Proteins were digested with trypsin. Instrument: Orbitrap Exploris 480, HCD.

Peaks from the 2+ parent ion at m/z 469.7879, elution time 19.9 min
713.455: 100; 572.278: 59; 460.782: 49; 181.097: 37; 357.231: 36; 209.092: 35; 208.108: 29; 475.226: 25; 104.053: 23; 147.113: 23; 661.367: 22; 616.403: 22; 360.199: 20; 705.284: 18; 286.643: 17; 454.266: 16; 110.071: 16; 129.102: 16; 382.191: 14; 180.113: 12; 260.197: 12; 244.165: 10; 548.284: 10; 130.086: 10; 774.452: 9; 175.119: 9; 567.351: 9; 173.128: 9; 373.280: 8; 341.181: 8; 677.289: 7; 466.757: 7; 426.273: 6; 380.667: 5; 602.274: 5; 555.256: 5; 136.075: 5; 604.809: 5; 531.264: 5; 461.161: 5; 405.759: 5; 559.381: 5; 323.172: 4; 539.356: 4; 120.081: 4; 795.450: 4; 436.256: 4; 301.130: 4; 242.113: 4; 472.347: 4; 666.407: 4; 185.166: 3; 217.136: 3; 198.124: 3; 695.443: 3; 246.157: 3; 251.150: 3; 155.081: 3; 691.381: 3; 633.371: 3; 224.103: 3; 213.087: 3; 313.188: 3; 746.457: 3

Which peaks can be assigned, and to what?
147.11 = y1 +K | 260.20 = y2 +L | 373.28 = y3 +L | 472.35 = y4 +V | 559.38 = y5 +S | 616.40 = y6 +G | 713.46 = y7 +P | 357.23 = y7^2 | 405.76 = y8^2 +P | 323.17 = b3 +QPP | 129.10 = y1-18 | 130.09 = y1-17 | 695.44 = y7-18 | 208.11 = b2-18 | 209.09 = b2-17 | 548.28 = b6-18 | 661.37 = b7-18 | 774.45 = b8-18 | 198.12 = a2 | 460.78 = precursor-18^2 | 155.08 = PG internal | 224.10 = PGS-18 internal | 242.11 = PGS internal | 341.18 = PGSV internal | 454.27 = PGSVL internal | 567.35 = PGSVLL internal

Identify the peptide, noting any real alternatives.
{"QPPGSVLLK": "very strong"}
Probable second peptide in the scan: MLHYGCMPDNAR, charge 3, m/z 469.87; its peaks: 175.12 = y1 | 246.16 = y2 | 360.20 = y3 | 382.19 = b3 | 475.23 = y4 | 572.28 = y5 | 602.27 = b5 | 705.28 = b6